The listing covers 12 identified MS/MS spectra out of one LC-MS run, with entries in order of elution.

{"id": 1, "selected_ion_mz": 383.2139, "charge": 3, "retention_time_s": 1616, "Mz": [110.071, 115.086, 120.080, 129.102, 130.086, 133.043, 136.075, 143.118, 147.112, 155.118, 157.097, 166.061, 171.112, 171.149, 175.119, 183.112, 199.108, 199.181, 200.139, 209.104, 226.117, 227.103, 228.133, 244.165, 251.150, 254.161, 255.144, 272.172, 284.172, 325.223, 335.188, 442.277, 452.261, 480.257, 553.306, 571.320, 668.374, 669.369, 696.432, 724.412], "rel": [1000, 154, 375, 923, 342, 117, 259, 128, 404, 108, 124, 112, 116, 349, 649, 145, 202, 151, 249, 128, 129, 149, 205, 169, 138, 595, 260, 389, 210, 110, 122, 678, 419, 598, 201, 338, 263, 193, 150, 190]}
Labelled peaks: 175.119: y1, 272.172: y2, 442.277: y4, 571.320: y5, 668.374: y6, 254.161: b2, 480.257: b4, 255.144: y2-17, 553.306: y5-18, 452.261: a4
Suggested sequence: RPPEPEAVPR
P(correct): 99%

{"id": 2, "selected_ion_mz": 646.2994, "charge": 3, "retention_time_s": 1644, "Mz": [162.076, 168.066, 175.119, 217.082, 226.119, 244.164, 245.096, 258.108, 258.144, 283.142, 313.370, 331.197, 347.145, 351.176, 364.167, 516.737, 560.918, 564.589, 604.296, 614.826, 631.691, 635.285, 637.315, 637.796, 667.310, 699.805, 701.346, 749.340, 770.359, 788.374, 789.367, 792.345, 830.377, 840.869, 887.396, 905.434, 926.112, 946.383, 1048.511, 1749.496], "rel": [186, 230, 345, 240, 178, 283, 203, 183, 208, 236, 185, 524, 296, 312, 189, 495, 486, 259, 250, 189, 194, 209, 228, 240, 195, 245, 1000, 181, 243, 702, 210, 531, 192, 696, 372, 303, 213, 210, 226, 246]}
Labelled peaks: 331.197: y3, 604.296: y6, 701.346: y7, 351.176: y7^2+, 788.374: y8, 516.737: y10^2+, 905.434: b9, 667.310: b13^2+, 770.359: y8-18, 226.119: b2-18, 830.377: b8-18, 887.396: b9-18
Suggested sequence: DKTESVTSGPM(ox)SPEGSPSK
P(correct): 90%

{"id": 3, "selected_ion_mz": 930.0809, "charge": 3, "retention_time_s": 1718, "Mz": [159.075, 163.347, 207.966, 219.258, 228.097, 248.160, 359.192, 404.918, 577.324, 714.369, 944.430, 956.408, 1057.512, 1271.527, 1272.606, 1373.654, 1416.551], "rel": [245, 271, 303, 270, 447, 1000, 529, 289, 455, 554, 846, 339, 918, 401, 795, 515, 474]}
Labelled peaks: 248.160: y2, 577.324: y5, 714.369: y6, 944.430: y8, 1057.512: y9, 1272.606: y11, 1373.654: y12, 159.075: b2, 956.408: b10, 359.192: y3-18, 228.097: b3-18
Suggested sequence: GTSDGDSHAKDSQETSQLDDHSIETK
P(correct): 90%

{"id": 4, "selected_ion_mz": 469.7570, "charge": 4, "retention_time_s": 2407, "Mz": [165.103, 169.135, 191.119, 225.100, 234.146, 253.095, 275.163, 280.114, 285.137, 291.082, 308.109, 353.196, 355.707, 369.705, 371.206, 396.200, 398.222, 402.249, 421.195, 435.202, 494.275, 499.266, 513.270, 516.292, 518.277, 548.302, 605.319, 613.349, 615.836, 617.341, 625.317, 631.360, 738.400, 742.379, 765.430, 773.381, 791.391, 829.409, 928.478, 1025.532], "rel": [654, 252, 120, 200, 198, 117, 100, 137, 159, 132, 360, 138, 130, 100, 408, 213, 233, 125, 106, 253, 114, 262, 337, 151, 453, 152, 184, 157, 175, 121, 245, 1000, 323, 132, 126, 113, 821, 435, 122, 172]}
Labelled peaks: 605.319: y5, 742.379: y6, 829.409: y7, 928.478: y8, 1025.532: y9, 513.270: y9^2+, 494.275: b4, 625.317: b5, 738.400: b6, 369.705: b6^2+
Suggested sequence: LKDHMLIPVSHSELEK
P(correct): 99%
Further peaks fit a co-eluting peptide: FC(cam)LFHSK [z=2] - 234.146: y2, 308.109: b2, 371.206: y3, 421.195: b3, 518.277: y4, 631.360: y5, 791.391: y6

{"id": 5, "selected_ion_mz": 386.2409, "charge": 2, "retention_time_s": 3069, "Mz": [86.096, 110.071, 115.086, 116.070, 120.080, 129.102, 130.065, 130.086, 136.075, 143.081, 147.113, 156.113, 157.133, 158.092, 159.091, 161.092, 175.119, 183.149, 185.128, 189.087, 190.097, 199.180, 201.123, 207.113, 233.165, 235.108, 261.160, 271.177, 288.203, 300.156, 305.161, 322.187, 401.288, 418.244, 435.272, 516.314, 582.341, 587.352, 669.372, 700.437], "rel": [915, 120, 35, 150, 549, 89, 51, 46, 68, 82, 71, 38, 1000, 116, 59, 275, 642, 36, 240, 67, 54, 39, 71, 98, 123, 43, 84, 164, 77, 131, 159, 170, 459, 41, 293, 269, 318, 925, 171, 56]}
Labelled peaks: 175.119: y1, 288.203: y2, 401.288: y3, 516.314: y4, 587.352: y5, 700.437: y6, 185.128: b2, 158.092: y1-17, 271.177: y2-17, 157.133: a2, 300.156: LAD internal, 86.096: immonium L/I
Suggested sequence: ALADILR
P(correct): 99%

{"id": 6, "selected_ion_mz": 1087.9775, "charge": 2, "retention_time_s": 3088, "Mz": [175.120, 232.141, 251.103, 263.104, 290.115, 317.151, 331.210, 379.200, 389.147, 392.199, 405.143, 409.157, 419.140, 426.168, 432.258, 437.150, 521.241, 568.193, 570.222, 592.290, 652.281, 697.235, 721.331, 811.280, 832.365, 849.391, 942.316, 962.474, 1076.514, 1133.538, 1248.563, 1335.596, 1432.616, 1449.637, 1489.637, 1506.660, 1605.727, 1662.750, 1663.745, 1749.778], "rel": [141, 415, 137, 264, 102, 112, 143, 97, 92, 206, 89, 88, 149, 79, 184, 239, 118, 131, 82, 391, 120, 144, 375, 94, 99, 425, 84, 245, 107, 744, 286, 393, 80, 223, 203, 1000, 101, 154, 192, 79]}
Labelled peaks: 175.120: y1, 232.141: y2, 331.210: y3, 432.258: y4, 592.290: y5, 721.331: y6, 849.391: y7, 962.474: y8, 1076.514: y9, 1133.538: y10, 1248.563: y11, 1335.596: y12, 1449.637: y13, 1506.660: y14, 1605.727: y15, 1662.750: y16, 1749.778: y17, 263.104: b2, 426.168: b3, 570.222: b5, 832.365: y7-17, 1432.616: y13-17, 1489.637: y14-17, 251.103: YS internal, 1663.745: y16 isotope
Suggested sequence: FDYSGVGNSDGNLQEC(cam)TVGR
P(correct): 99%

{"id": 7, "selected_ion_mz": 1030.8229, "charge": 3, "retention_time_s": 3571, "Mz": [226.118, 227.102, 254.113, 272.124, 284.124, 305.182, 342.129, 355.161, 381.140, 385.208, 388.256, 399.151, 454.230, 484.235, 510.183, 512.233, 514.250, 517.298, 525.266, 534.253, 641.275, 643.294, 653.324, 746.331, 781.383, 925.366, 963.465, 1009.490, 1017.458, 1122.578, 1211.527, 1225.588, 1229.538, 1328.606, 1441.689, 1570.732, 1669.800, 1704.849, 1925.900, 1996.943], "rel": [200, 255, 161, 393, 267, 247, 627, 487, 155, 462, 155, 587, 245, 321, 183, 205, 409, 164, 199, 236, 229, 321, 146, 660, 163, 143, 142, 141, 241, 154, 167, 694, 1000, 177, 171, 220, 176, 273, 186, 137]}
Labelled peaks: 305.182: y3, 534.253: y5, 746.331: y7, 1017.458: y9, 1229.538: y11, 1328.606: y12, 1441.689: y13, 1570.732: y14, 1669.800: y15, 1925.900: y18, 963.465: y18^2+, 1996.943: y19, 1225.588: y24^2+, 284.124: b3, 399.151: b4, 512.233: b5, 641.275: b6, 1211.527: y11-18, 381.140: b4-18, 226.118: PGA internal, 227.102: PE internal, 342.129: PED internal, 355.161: EPGA internal, 454.230: PGAEV internal, 525.266: PGAEVA internal
Suggested sequence: GPEDLEPGAEVAGAQVELVPDRDPDNDGTK
P(correct): 99%

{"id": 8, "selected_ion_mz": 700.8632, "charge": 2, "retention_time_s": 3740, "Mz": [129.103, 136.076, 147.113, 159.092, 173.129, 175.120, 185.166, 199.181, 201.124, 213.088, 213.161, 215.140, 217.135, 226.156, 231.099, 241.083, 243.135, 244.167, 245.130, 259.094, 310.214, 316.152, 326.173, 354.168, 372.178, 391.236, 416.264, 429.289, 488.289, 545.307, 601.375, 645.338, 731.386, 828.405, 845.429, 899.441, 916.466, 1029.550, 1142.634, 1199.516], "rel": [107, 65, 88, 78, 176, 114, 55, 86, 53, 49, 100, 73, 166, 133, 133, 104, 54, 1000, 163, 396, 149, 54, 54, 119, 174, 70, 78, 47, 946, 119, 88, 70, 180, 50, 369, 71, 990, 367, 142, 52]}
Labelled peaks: 175.120: y1, 416.264: y3, 545.307: y4, 731.386: y5, 845.429: y6, 916.466: y7, 1029.550: y8, 1142.634: y9, 259.094: b2, 372.178: b3, 828.405: y6-17, 899.441: y7-17, 241.083: b2-18, 354.168: b3-18, 231.099: a2, 215.140: EL-28 internal, 243.135: EL internal, 159.092: immonium W
Suggested sequence: EELIANWEQIR
P(correct): 99%

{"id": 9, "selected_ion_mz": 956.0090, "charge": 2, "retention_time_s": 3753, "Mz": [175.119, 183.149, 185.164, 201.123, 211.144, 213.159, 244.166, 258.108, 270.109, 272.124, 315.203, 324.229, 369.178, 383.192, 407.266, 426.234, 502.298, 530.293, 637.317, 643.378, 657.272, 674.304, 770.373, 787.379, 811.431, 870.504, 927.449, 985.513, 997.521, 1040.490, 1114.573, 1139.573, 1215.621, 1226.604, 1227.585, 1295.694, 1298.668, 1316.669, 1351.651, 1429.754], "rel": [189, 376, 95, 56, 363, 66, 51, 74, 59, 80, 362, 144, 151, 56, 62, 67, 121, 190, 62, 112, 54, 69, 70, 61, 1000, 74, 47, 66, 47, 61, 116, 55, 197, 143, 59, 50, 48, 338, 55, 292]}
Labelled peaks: 315.203: y3, 530.293: y5, 643.378: y6, 870.504: y8, 1114.573: y10, 1215.621: y11, 1316.669: y12, 1429.754: y13, 272.124: b3, 369.178: b4, 201.123: y2-17, 426.234: y4-17, 1298.668: y12-18, 183.149: PI-28 internal, 211.144: PI internal, 324.229: PIL internal
Suggested sequence: GDVPILTTEDNIISQPAK
P(correct): 99%
Further peaks fit a co-eluting peptide: VLAGETLSVNDPPDVLDR [z=2] - 175.119: y1, 213.159: b2, 502.298: y4, 811.431: y7, 1139.573: y10, 1226.604: y11

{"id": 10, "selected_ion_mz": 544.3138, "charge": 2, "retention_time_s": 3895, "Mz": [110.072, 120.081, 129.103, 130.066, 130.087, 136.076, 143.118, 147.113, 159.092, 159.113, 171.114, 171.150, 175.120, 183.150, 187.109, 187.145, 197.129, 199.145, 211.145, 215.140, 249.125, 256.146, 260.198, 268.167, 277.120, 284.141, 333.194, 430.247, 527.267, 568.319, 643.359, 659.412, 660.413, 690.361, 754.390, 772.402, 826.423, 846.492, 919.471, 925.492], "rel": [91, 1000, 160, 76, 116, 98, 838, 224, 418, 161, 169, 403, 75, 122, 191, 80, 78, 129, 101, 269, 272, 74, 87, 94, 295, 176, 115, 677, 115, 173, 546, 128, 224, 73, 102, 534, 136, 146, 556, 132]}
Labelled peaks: 147.113: y1, 260.198: y2, 659.412: y6, 129.103: y1-18, 130.087: y1-17, 215.140: a2, 159.092: immonium W
Suggested sequence: ELWSALQLK
P(correct): 90%

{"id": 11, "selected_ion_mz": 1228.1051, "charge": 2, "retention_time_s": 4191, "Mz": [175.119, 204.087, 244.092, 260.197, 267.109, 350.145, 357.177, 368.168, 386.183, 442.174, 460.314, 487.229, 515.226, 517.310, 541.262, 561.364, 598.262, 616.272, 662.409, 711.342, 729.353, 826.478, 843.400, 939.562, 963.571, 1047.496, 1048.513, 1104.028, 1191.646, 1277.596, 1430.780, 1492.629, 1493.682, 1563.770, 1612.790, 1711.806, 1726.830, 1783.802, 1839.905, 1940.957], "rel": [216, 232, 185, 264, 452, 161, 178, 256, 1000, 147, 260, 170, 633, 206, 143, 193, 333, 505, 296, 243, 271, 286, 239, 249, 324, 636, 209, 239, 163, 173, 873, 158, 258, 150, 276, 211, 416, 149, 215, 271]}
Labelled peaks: 175.119: y1, 826.478: y7, 939.562: y8, 1191.646: y10, 1563.770: y13, 244.092: b2, 357.177: b3
Suggested sequence: NELMYQLEQDHDLPAILQER
P(correct): 85%
Other candidates: NELMQYLEQDHDLPAILQER, 5%

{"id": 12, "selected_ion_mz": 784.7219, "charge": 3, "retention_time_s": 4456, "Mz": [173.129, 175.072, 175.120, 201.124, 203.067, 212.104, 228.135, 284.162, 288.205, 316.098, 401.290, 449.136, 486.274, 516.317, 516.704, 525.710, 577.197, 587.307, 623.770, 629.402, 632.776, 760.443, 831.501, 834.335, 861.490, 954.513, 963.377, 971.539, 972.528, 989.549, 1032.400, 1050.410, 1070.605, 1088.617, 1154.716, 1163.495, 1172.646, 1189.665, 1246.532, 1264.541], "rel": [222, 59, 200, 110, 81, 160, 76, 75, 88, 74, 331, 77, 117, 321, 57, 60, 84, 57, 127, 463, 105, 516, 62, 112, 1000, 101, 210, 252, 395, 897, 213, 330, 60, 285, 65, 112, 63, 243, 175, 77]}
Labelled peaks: 175.120: y1, 288.205: y2, 401.290: y3, 516.317: y4, 629.402: y5, 760.443: y6, 861.490: y7, 989.549: y8, 1088.617: y9, 1189.665: y10, 203.067: b2, 449.136: b4, 577.197: b5, 834.335: b7, 963.377: b8, 1050.410: b9, 525.710: b9^2+, 1163.495: b10, 1264.541: b11, 632.776: b11^2+, 971.539: y8-18, 972.528: y8-17, 486.274: y8-18^2+, 1070.605: y9-18, 1172.646: y10-17, 316.098: b3-18, 1032.400: b9-18, 516.704: b9-18^2+, 1246.532: b11-18, 623.770: b11-18^2+, 175.072: a2, 173.129: SI-28 internal, 201.124: SI internal, 228.135: VQ internal
Suggested sequence: DSMDQKEESITVQTMIDILR
P(correct): 99%

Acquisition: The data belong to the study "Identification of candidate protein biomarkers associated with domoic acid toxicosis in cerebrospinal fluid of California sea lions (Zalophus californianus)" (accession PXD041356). Taxonomy: Zalophus californianus. Experimental condition: material: cerebrospinal fluid; setting: stranded animals in rehabilitation, collected post-mortem. Digestion protease: trypsin. These spectra were measured on Orbitrap Fusion Lumos.